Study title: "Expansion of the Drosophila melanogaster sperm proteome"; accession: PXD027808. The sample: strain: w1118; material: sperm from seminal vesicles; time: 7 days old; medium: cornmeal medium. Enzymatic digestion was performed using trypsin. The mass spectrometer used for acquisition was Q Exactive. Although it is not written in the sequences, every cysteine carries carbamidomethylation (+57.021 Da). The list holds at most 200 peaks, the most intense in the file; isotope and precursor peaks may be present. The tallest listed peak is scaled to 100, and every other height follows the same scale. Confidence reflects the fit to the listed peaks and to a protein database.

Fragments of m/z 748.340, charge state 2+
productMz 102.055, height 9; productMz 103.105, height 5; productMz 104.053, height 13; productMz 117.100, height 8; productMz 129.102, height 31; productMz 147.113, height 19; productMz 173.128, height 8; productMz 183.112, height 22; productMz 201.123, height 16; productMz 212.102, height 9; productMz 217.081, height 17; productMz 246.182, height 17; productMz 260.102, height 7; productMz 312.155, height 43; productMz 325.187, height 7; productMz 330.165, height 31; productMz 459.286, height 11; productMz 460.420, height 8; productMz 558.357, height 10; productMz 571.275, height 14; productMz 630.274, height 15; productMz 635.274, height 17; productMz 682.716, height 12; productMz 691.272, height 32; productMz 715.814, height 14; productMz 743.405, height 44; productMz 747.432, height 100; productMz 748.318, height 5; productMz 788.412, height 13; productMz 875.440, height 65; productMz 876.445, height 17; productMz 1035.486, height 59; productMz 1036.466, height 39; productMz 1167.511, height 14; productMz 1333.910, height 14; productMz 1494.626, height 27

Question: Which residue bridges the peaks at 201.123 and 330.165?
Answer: The two peaks differ by 129.042; this matches glutamate (E), residue mass 129.043.

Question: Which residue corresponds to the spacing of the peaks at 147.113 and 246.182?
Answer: The difference is 99.069, which corresponds to valine (V), residue mass 99.068.

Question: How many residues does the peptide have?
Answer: It has 13 residues.

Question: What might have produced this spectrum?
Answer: ISEMCSDDVNVVK 0.99

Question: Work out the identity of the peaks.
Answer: y8 at 875.44 | y9 at 1035.49 | b3-H2O at 312.16 | b3 at 330.17 | y1-H2O at 129.10 | b2-H2O at 183.11 | y1 at 147.11 | y2 at 246.18 | y8 iso1 at 876.45 | SE internal at 217.08 | b2 at 201.12 | y7 at 788.41 | imm. M at 104.05 | y4 at 459.29 | y5 at 558.36 | imm. E at 102.06 | a2 at 173.13